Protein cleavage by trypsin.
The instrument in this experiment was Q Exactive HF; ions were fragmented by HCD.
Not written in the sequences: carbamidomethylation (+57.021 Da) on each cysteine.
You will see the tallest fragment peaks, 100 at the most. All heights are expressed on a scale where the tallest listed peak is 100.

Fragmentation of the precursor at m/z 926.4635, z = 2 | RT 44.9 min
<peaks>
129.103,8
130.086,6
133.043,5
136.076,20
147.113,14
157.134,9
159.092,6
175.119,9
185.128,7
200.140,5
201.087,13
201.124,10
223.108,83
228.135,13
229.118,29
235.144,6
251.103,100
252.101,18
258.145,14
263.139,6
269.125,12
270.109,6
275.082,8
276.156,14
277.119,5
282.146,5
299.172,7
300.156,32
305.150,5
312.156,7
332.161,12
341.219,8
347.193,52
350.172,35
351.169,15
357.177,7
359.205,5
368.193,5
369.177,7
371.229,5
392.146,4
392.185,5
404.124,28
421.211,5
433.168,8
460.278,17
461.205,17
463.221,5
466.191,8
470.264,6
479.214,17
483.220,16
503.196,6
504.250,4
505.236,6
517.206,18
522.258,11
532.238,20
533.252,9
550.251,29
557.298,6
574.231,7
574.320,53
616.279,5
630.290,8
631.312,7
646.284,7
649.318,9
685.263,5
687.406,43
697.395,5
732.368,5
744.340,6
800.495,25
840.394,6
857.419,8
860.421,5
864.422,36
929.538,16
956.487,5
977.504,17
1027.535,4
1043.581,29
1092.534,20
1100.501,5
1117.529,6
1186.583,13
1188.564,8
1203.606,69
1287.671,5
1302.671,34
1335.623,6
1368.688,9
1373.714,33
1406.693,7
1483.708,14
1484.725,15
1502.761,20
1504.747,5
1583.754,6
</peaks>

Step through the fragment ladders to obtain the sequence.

Precursor: m/z 926.4635; charge: 2+; neutral mass: 1850.912 Da.

Starting from water plus a proton (19.018), the y series reads from the C-terminus:
y1 147.113: +128.095 = K
y2 276.156: +129.043 = E
y3 347.193: +71.037 = A
y4 460.278: +113.085 = L/I
y5 574.320: +114.042 = N
y6 687.406: +113.086 = L/I
y7 800.495: +113.089 = L/I
y8 929.538: +129.043 = E
y9 1043.581: +114.043 = N
y10 1203.606: +160.025 = C(+57.02)
y11 1302.671: +99.065 = V
y12 1373.714: +71.043 = A
y13 1502.761: +129.047 = E
What is left from the last y ion to MH+: 349.16 = possibly W + Y (order not shown)

b fragments, read from the N-terminus, starting with one proton (1.007):
b2 251.103: +250.096 = possibly S + Y (order not shown)
b3 350.172: +99.069 = V
b4 479.214: +129.042 = E
b5 550.251: +71.037 = A
b6 649.318: +99.067 = V

That gives {250.096}VEAVCNELLNLAEK; these steps do not settle the rest. Each L may be isoleucine.

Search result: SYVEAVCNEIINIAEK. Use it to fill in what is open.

- SY: calculated 250.095, observed 250.096
Total: 1850.908 Da calculated, 1850.912 Da from the precursor.

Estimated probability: 99%
Assignments:
129.103	y1-H2O
130.086	y1-NH3
133.043	Imm-C(cam)
136.076	Imm-Y
147.113	y1
157.134	IA-CO internal
185.128	IA internal
200.140	IN-CO internal
201.087	EA internal
201.124	VE-CO internal
223.108	a2
228.135	IN internal
229.118	VE internal
235.144	YV-CO internal
251.103	b2
258.145	y2-H2O
263.139	YV internal
275.082	CN internal
276.156	y2
282.146	VEA-H2O internal
299.172	NIA internal
300.156	VEA internal
332.161	b3-H2O
341.219	IIN internal
347.193	y3
350.172	b3
357.177	NEI internal
392.185	YVE internal
404.124	CNE internal
460.278	y4
461.205	b4-H2O
463.221	YVEA internal
470.264	NEII internal
479.214	b4
503.196	VCNE internal
517.206	CNEI internal
522.258	a5
532.238	b5-H2O
550.251	b5
557.298	y5-NH3
574.320	y5
631.312	b6-H2O
649.318	b6
687.406	y6
800.495	y7
929.538	y8
1043.581	y9
1186.583	y10-NH3
1203.606	y10
1302.671	y11
1373.714	y12
1502.761	y13